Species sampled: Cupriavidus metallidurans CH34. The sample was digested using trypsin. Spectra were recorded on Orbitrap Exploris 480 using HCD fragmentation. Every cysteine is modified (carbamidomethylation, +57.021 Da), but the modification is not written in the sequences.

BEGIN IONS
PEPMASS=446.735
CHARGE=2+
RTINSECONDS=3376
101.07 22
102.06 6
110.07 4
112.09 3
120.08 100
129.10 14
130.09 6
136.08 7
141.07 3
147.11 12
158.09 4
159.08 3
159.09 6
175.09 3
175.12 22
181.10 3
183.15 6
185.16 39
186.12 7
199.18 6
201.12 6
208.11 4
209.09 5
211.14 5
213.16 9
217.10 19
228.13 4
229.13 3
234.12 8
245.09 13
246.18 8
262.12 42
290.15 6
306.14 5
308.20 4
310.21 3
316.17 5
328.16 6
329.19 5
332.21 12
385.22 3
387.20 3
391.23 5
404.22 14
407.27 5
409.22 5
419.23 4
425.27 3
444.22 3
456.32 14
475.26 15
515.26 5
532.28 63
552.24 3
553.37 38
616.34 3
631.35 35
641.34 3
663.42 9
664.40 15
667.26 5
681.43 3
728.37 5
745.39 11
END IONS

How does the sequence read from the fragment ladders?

The neutral mass of the precursor (m/z 446.735, 2+) is 891.455 Da.

From the C-terminus, the y series, with water plus one proton (19.018) as its origin:
y1 175.12: +156.10 = R
y 404.22: +229.10 = a gap (could be Q + T, in either order)
y 475.26: +71.04 = A
y 532.28: +57.02 = G
y 631.35: +99.07 = V
y 745.39: +114.04 = N
Gap from the last y ion to MH+: 147.07 = F

Putting the steps together: FNVGA{229.10}R. This is not a full sequence.

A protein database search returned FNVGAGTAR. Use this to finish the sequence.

GTA accounts for the 229.10 gap (calc. 229.106).
Its calculated mass is 891.456 Da, and the precursor gives 891.455.

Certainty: high, 99%
Peak annotations: 175.12 = y1, 404.22 = y4, 475.26 = y5, 532.28 = y6, 631.35 = y7, 745.39 = y8, 262.12 = b2, 158.09 = y1-NH3, 229.13 = y2-NH3, 329.19 = y3-H2O, 387.20 = y4-NH3, 515.26 = y6-NH3, 728.37 = y8-NH3, 245.09 = b2-NH3, 234.12 = a2, 141.07 = internal GT-H2O, 159.08 = internal GT, 228.13 = internal VGA, 112.09 = R-NH3 immonium, 120.08 = F immonium